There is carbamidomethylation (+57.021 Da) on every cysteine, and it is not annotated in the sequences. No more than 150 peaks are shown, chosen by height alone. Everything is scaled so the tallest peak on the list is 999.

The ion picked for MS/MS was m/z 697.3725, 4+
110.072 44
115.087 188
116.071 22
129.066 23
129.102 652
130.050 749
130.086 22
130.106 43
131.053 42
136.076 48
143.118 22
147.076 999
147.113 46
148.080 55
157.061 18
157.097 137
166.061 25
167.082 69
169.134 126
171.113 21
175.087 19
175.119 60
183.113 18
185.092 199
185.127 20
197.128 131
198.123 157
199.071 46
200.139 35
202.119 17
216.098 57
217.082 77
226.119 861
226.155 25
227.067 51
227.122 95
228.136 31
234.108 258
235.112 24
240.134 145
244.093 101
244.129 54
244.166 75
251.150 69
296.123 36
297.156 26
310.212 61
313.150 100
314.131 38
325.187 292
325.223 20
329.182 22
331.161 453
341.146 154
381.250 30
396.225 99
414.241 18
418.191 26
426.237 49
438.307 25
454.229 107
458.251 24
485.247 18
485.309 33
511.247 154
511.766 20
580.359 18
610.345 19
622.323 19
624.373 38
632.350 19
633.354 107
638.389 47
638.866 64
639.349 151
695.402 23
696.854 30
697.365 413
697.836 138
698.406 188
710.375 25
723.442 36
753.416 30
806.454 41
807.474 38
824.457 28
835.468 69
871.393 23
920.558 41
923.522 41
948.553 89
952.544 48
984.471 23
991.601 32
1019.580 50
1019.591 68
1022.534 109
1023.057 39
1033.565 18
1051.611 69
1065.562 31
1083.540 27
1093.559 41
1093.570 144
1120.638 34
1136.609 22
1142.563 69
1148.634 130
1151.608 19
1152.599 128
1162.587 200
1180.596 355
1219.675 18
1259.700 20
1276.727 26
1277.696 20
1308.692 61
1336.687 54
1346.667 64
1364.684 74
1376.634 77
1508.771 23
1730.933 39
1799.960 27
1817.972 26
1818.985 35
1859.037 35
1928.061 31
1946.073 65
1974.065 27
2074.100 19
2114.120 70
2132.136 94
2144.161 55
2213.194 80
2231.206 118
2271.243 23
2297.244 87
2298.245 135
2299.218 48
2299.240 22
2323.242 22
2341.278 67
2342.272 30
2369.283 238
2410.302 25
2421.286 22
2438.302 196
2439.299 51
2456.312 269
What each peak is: 147.076 (y1); 234.108 (y2); 331.161 (y3); 418.191 (y4); 226.119 (b2); 325.187 (b3); 396.225 (b4); 511.247 (b5); 639.349 (b6); 835.468 (b8); 948.553 (b9); 1019.591 (b10); 1148.634 (b11); 1276.727 (b12); 638.866 (b12++); 2298.245 (b21); 2369.283 (b22); 2456.312 (b23); 129.066 (y1-H2O); 130.050 (y1-NH3); 216.098 (y2-H2O); 217.082 (y2-NH3); 313.150 (y3-H2O); 1065.562 (y20-H2O++); 1336.687 (y25-NH3++); 622.323 (b6-NH3); 1259.700 (b12-NH3); 2438.302 (b23-H2O); 198.123 (a2); 807.474 (a8); 920.558 (a9); 1120.638 (a11); 2341.278 (a22); 143.118 (int(VA-CO)); 157.097 (int(SP-CO)); 167.082 (int(SP-H2O)); 169.134 (int(PV-CO)); 171.113 (int(VA)); 185.092 (int(SP)); 185.127 (int(IA)); 197.128 (int(PV)); 200.139 (int(QV-CO)); 226.155 (int(KP)); 228.136 (int(QV)); 244.129 (int(DK)); 310.212 (int(PVI)); 325.223 (int(KPV)); 329.182 (int(AEK)); 381.250 (int(PVIA)); 426.237 (int(AEKP)); 438.307 (int(KPVI)); 580.359 (int(PVLNR)); 638.389 (int(PVIAEK)); 131.053 (y1-NH3 isotope); 148.080 (y1 isotope); 227.122 (b2 isotope); 235.112 (y2 isotope); 2299.240 (b21 isotope); 2342.272 (a22 isotope); 2439.299 (b23-H2O isotope)
Suggested sequence: PQVADKPVIAEKPVLNRPESEASPSQ
ID confidence: near certain
Alternative assignments: none close
Modifications: none; Molecular formula: C121H200N34O41; Bond coverage: 15 of 25; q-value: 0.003; Species: Spodoptera frugiperda; Measured neutral mass: 2785.461 Da; Order taken from the database: P1-Q2, P7-V8, P13-E21

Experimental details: The study's record names Spodoptera frugiperda and Trichoplusia ni. The sample: strain: Sf21; material: cells; extract: tryptic peptides, high pH reversed-phase prefractionated; method: MaxQuant Andromeda peak list, HCD FTMS. The digest was prepared with trypsin. These are deconvoluted peaks, so an ion of higher charge, the precursor included, can appear at its 1+ m/z.